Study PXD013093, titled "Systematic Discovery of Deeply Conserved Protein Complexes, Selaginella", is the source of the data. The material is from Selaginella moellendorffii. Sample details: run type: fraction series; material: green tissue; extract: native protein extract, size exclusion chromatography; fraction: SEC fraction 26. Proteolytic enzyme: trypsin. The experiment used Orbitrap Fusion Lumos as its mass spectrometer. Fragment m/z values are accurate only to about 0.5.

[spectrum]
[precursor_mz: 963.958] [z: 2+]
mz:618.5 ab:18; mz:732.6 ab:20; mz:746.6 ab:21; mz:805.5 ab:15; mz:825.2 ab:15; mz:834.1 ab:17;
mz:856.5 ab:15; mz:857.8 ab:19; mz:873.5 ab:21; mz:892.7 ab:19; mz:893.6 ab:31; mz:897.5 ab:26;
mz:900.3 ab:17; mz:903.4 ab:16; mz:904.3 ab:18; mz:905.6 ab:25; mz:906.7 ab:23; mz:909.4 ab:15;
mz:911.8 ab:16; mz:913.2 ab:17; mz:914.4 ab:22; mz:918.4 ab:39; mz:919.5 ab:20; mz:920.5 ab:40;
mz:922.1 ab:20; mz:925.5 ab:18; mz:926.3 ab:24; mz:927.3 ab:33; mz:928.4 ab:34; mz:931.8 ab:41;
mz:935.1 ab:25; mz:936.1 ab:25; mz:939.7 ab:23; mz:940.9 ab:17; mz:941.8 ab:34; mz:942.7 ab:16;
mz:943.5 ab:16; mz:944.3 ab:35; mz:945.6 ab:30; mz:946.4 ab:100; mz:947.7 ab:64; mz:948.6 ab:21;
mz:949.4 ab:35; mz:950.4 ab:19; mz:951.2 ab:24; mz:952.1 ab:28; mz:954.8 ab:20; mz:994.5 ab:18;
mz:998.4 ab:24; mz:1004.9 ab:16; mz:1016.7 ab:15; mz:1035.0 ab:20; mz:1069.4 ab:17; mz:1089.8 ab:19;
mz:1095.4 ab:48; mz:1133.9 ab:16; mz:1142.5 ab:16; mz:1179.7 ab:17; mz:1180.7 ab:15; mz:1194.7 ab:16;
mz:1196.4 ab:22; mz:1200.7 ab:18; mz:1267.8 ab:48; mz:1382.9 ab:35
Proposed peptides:
* GSISSLN[Deamidated]GDTTFQVQDTR (0.60)
* another sequence or form (0.40)
Peak annotations:
mz,ion
618.5,y_5
746.6,y_6
893.6,y_7
1016.7,b_11-H2O
1095.4,y_9
1267.8,y_11
1382.9,y_12